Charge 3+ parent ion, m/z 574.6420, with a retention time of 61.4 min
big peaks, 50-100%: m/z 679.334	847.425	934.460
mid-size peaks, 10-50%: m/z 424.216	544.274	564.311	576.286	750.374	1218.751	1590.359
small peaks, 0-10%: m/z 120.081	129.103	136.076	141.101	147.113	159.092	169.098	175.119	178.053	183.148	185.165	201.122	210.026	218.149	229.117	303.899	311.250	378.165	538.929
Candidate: LDYVLALSPADFLER 99%
Formula: C80H124N18O24
Calculated monoisotopic mass: 1720.9036 Da
Mass error: +0.3 ppm
Cleavages seen: 7 of 14
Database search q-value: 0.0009
Order not shown by the fragments: L1-D2, Y3-L7, F12-E14
What each peak is:
y1	175.119
y4	564.311
y5	679.334
y6	750.374
y7	847.425
y7^2+	424.216
y8	934.460
b2	229.117
a2	201.122
int PA-CO	141.101
int PA	169.098
int DYV	378.165
int PADFL	544.274
F immonium	120.081
Y immonium	136.076

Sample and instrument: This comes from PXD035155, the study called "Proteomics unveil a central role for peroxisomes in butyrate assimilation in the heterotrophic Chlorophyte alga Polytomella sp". Sample from Polytomella sp. SAG 198.80. Sample details: strain: SAG 198.80; material: cells; medium: HAP medium with acetate (1 gC/L); time: exponential growth phase. Proteins were subjected to digestion with trypsin. Instrument of acquisition: Q Exactive HF.